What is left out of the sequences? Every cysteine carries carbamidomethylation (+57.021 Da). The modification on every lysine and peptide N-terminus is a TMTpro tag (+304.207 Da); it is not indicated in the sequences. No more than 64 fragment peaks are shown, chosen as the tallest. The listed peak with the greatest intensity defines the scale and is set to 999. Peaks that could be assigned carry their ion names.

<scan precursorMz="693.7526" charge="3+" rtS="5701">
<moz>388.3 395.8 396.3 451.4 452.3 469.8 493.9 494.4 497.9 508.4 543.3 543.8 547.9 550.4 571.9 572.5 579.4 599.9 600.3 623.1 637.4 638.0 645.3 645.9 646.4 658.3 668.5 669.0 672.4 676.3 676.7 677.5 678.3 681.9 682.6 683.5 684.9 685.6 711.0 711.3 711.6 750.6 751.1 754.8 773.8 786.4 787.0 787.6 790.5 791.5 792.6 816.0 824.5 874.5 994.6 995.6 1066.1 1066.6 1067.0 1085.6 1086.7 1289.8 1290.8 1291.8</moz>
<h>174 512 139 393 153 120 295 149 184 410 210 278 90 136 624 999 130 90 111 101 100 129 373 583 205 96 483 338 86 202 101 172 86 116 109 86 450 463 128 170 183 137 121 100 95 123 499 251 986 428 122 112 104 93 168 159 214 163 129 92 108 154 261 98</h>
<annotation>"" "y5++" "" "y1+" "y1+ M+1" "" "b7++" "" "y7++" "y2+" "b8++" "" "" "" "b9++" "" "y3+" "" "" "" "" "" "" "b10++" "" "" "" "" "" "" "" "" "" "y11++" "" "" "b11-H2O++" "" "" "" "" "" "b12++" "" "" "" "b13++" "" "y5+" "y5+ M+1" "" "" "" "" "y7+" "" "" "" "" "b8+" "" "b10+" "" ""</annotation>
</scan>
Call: LIADVGLVGFPNAGK, 0.90
PTMs: only the fixed ones; Elemental formula: C84[13C]14H161N19[15N]4O25; Calculated monoisotopic mass: 2078.2385 Da; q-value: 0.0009; Taxon: Homo sapiens; Precursor neutral mass: 2078.236 Da; Residues whose order the peaks leave open: L1-D4, V5-L7, P11-N12

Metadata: The biological material was derived from Homo sapiens. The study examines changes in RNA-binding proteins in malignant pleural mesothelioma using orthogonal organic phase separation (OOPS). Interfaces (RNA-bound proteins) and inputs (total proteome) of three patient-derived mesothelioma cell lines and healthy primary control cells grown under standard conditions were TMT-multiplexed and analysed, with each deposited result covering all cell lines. OOPS (AGPC phase partition) interfaces and inputs solubilised in RapiGest, reduced, alkylated, trypsin digested, TMTpro labelled, high-pH reverse-phase fractionated; nano-LC C18 on Orbitrap Eclipse, DDA with TMT MS2/MS3. Conditions of this sample: material: cultured cells; mixed conditions: mesothelioma patient-derived cell lines 7T, 8T, 13T and healthy primary control cells. Cleaved with trypsin. Ion dissociation was performed by CID. Fragment masses are of low resolution, good to about 0.5 m/z.